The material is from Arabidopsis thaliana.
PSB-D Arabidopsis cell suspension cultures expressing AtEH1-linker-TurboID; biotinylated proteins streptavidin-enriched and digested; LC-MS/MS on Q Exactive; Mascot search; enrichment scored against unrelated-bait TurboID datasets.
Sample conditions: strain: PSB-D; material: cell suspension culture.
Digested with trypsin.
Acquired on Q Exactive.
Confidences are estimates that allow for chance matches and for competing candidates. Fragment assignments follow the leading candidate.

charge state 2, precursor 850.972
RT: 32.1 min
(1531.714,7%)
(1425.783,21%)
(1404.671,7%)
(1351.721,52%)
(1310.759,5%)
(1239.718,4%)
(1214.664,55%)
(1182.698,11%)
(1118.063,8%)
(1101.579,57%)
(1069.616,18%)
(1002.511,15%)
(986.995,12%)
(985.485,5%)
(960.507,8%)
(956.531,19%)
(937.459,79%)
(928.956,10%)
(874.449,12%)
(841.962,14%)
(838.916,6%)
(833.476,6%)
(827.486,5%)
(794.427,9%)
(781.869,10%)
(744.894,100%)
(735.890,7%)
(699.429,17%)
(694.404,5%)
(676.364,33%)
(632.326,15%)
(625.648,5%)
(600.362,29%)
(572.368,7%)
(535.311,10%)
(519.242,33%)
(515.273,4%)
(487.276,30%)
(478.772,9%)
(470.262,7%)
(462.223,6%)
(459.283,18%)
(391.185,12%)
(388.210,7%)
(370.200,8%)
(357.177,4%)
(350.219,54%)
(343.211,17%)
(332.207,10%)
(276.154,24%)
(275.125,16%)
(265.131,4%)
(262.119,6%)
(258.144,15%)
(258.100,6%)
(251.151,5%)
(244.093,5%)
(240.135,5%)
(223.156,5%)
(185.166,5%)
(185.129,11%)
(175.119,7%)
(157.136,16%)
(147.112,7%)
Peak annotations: y1 147.112; y2 276.154; y3 391.185; y4 462.223; y5 519.242; y6 632.326; y8 874.449; y9 1002.511; y10 1101.579; y11 1214.664; y12 1351.721; y12++ 676.364; y13++ 744.894; y14++ 794.427; b3 350.219; b4 487.276; b5 600.362; b6 699.429; b7 827.486; b8 956.531; b8++ 478.772; b9 1069.616; b9++ 535.311; b10 1182.698; b11 1239.718; b12 1310.759; b13 1425.783; y2-H2O 258.144; y9-NH3 985.485; y13-H2O++ 735.890; b3-H2O 332.207; a2 185.166; a4 459.283; a5 572.368; parent-H2O++ 841.962; int(HI-CO) 223.156; int(GAD) 244.093; int(HI) 251.151; int(HH) 275.125; int(VQE) 357.177; int(HHI) 388.210; int(IVQE) 470.262
Interpretation: IVHHIVQELLGADEK (0.99)
Elemental formula: C76H125N21O23 | Calculated monoisotopic mass: 1699.9257 Da | Matched intensity: 76% | Backbone bonds with an ion: 14 of 14